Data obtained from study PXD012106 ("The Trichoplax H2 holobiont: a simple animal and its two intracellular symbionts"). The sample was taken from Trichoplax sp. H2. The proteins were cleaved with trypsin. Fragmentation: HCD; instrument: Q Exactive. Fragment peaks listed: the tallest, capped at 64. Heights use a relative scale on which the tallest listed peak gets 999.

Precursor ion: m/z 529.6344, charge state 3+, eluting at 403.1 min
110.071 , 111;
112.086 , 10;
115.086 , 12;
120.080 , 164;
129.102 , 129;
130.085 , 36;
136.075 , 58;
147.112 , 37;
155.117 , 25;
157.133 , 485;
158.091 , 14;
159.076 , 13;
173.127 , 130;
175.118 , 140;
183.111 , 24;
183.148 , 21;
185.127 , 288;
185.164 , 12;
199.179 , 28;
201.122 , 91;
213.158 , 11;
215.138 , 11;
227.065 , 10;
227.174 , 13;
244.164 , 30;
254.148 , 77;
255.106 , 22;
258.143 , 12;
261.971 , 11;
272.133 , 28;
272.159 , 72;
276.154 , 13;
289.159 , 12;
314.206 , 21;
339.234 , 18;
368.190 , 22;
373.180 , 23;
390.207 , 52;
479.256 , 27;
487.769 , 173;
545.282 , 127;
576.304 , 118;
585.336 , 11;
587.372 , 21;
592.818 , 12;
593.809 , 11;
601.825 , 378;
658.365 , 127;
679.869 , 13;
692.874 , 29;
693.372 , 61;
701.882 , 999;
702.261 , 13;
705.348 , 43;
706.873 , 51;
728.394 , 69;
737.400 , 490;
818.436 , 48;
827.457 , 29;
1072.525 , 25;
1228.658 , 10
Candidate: LASLLDRLESVTNR (99%)
Modified residues: none
Calculated monoisotopic mass: 1585.8788 Da
Precursor error: +1.6 ppm
Explained intensity: 83%
Protein: C-CAP/cofactor C-like domain-containing protein (TRIADDRAFT_63338, B3S128)
Location: 7-20
Measured neutral mass: 1585.881 Da
Residues the ladder does not order: S10-V11
Matched peaks: 112.09 -> immonium R-17, 157.13 -> a2, 158.09 -> y1-17, 159.08 -> internal AS, 173.13 -> internal SL-28, 175.12 -> y1, 183.11 -> internal SL-18, 185.13 -> b2, 199.18 -> internal LL-28, 201.12 -> internal SL, 227.17 -> internal LL, 244.16 -> a3, 254.15 -> b3-18, 272.13 -> y2-17, 272.16 -> b3, 289.16 -> y2, 314.21 -> internal SLL, 373.18 -> y3-17, 390.21 -> y3, 479.26 -> y8-17^2, 487.77 -> y8^2, 545.28 -> y9^2, 576.30 -> y5, 592.82 -> y10-18^2, 601.83 -> y10^2, 658.37 -> y11^2, 692.87 -> y12-18^2, 693.37 -> y12-17^2, 701.88 -> y12^2, 705.35 -> y6, 728.39 -> y13-18^2, 737.40 -> y13^2, 818.44 -> y7, 1072.53 -> y9-17